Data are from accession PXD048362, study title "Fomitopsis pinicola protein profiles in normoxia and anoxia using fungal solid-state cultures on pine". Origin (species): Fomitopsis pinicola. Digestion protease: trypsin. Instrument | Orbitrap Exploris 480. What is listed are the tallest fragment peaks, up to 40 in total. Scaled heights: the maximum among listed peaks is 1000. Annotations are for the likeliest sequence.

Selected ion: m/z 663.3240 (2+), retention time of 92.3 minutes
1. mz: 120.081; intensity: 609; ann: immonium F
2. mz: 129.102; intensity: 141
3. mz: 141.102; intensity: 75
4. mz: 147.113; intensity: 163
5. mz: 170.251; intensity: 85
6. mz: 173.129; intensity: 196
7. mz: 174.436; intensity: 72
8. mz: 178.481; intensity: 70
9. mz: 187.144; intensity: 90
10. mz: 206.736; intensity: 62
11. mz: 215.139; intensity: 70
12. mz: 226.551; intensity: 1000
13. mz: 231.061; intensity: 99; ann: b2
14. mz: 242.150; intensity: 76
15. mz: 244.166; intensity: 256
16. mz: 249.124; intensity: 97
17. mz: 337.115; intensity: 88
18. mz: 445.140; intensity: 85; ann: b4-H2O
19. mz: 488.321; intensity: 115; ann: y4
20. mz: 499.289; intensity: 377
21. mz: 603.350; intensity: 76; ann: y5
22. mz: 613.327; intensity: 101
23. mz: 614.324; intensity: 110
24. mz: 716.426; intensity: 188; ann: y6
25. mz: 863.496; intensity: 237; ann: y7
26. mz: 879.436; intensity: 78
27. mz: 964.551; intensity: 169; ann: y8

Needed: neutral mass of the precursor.
Applying (m/z − 1.00728) × 2 yields 1324.633 Da.

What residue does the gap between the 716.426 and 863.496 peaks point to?
The residue matching the gap of 147.070 is phenylalanine (F), residue mass 147.068.

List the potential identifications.
DDMTFLDLTVR
Confidence: 99%

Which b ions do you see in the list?
b2.

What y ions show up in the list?
y4, y5, y6, y7 and y8.

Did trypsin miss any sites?
It has none.